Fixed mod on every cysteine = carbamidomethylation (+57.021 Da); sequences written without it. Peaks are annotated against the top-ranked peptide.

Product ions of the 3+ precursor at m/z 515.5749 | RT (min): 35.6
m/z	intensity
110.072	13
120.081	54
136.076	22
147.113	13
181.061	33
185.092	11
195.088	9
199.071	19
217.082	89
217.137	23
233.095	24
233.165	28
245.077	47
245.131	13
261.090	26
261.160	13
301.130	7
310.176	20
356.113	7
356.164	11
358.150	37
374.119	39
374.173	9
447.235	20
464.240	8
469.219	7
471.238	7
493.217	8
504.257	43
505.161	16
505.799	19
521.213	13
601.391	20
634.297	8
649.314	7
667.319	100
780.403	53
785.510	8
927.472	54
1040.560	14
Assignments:
  147.113 y1+ +K
  310.176 y2+ +Y
  447.235 y3+ +H
  504.257 y4+ +G
  667.319 y5+ +Y
  780.403 y6+ +I
  927.472 y7+ +F
  464.240 y7++
  1040.560 y8+ +L
  245.077 b2+ +DE
  374.119 b3+ +E
  505.161 b4+ +M
  356.113 b3-H2O+
  217.082 a2+
  195.088 int GH
  217.137 int ML-CO
  233.095 int EM-CO
  233.165 int LF-CO
  245.131 int ML
  261.090 int EM
  261.160 int LF
  301.130 int HY
  356.164 int EML-H2O
  358.150 int YGH
  374.173 int EML
  471.238 int IYGH
  521.213 int YGHY
  110.072 imm(H)
  120.081 imm(F)
  136.076 imm(Y)
Best hit: DEEMLFIYGHYK
Match confidence: very strong, 99%
Matched intensity: 86%; Source protein: Acyl-CoA-binding protein (DBI, P07108); Organism: Homo sapiens; Measured neutral mass: 1543.703 Da

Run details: Organism: Homo sapiens. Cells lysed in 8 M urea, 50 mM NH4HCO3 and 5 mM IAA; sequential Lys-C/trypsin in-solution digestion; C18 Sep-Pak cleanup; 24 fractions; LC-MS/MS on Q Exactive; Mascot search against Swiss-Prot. Sample conditions: run type: fraction series; strain: Hep3B; material: cells; health: hepatocellular carcinoma; method: Q Exactive, data-dependent LC-MS/MS; fraction: fraction 3. How were the ions fragmented? By HCD.